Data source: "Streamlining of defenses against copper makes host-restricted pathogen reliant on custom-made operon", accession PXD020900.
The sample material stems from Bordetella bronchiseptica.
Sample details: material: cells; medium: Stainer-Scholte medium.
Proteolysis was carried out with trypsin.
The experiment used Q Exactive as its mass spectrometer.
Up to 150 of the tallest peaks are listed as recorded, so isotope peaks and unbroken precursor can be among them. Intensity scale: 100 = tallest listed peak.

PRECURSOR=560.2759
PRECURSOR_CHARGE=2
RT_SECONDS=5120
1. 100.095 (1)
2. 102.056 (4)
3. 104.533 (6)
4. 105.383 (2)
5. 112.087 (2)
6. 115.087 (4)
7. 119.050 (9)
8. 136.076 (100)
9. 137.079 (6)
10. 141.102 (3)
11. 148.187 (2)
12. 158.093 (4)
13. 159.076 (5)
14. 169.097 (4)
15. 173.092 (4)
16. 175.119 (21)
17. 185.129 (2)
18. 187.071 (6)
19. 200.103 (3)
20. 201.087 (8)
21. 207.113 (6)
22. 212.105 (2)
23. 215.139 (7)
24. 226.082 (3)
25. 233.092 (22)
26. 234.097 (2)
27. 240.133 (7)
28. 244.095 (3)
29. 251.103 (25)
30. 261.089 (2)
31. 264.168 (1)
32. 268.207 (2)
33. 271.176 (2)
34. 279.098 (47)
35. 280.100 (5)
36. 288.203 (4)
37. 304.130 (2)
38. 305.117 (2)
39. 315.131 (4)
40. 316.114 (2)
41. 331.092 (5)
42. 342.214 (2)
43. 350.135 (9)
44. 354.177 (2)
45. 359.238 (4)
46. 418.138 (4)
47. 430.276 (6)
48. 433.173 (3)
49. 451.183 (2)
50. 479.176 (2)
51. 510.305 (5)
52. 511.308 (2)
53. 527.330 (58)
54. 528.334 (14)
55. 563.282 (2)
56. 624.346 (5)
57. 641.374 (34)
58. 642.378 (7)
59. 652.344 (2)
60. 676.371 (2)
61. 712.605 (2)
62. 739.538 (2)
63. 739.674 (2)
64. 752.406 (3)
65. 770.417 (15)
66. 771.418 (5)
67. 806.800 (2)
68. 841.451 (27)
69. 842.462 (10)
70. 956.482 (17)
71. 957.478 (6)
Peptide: YDAENPAALR
Estimated probability: 99%
Other candidates: none close
Formula: C48H74N14O17
Calculated monoisotopic mass: 1118.5356 Da
Intensity explained: 84%
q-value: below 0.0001
Protein: ABC transporter, substrate-binding protein, family 7 (L490_1942, A0ABR4RFF2)
Location: 281-290
Protein's organism: Bordetella bronchiseptica
Observed mass: 1118.537 Da
Peak identities: imm(E) 102.056, imm(R-NH3) 112.087, imm(Y) 136.076, imm(Y) iso1 137.079, PA-CO internal 141.102, y1-NH3 158.093, DA-CO internal 159.076, PA internal 169.097, AE-CO internal 173.092, y1 175.119, AL internal 185.129, DA internal 187.071, AE internal 201.087, NP internal 212.105, EN-H2O internal 226.082, PAA internal 240.133, EN internal 244.095, a2 251.103, b2-H2O 261.089, y5++ 264.168, y2-NH3 271.176, b2 279.098, b2 iso1 280.100, y2 288.203, AEN internal 315.131, DAE internal 316.114, y3-NH3 342.214, b3 350.135, NPAA internal 354.177, y3 359.238, y4 430.276, a4 451.183, b4 479.176, y5-NH3 510.305, y5-NH3 iso1 511.308, y5 527.330, y5 iso1 528.334, y6-NH3 624.346, y6 641.374, y6 iso1 642.378, y7-H2O 752.406, y7 770.417, y7 iso1 771.418, y8 841.451, y8 iso1 842.462, y9 956.482, y9 iso1 957.478